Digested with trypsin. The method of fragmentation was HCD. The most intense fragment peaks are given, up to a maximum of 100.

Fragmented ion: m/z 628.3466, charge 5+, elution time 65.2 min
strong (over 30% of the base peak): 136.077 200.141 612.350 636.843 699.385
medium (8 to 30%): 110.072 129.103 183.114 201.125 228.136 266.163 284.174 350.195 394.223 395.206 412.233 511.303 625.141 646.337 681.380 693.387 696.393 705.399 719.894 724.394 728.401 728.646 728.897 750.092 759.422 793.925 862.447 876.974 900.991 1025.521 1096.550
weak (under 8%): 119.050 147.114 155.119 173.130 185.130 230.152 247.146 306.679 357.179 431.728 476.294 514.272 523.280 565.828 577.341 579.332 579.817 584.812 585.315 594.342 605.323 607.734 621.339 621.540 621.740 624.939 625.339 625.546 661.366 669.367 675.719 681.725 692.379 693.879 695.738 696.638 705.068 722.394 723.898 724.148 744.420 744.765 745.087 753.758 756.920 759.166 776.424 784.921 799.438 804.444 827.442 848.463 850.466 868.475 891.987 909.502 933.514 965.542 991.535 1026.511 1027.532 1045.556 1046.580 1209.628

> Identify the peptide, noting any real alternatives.
NLENAKRFAIDIGGSLTKLAYYSTVQHK
Confidence in the match: confident

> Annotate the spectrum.
- Imm-H, 110.07
- y1-H2O, 129.10
- Imm-Y, 136.08
- y1, 147.11
- SL-CO internal, 173.13
- SL-H2O internal, 183.11
- AI internal, 185.13
- a2, 200.14
- SL internal, 201.13
- b2, 228.14
- TK internal, 230.15
- y2-H2O, 266.16
- y2, 284.17
- y5²⁺, 306.68
- y6²⁺, 350.20
- b3, 357.18
- y3-H2O, 394.22
- y3-NH3, 395.21
- y3, 412.23
- y7²⁺, 431.73
- y4, 511.30
- b9-NH3²⁺, 514.27
- b10²⁺, 579.33
- y5-H2O, 594.34
- y10²⁺, 605.32
- y5, 612.35
- prec-NH3⁵⁺, 624.94
- prec-NH3⁵⁺ iso1, 625.14
- prec-NH3⁵⁺ iso2, 625.34
- b11²⁺, 636.84
- y11²⁺, 669.37
- b12²⁺, 693.39
- y6, 699.39
- b20³⁺, 705.07
- b20³⁺ iso1, 705.40
- y12²⁺, 719.89
- y20³⁺, 722.39
- b21³⁺, 759.42
- b15-H2O²⁺, 784.92
- b15²⁺, 793.93
- y15²⁺, 848.46
- b16²⁺, 850.47
- y7, 862.45
- y16²⁺, 876.97
- b17-H2O²⁺, 891.99
- b17²⁺, 900.99
- b25³⁺, 909.50
- y17²⁺, 933.51
- y8, 1025.52
- b9-NH3, 1027.53
- y9, 1096.55
- y10, 1209.63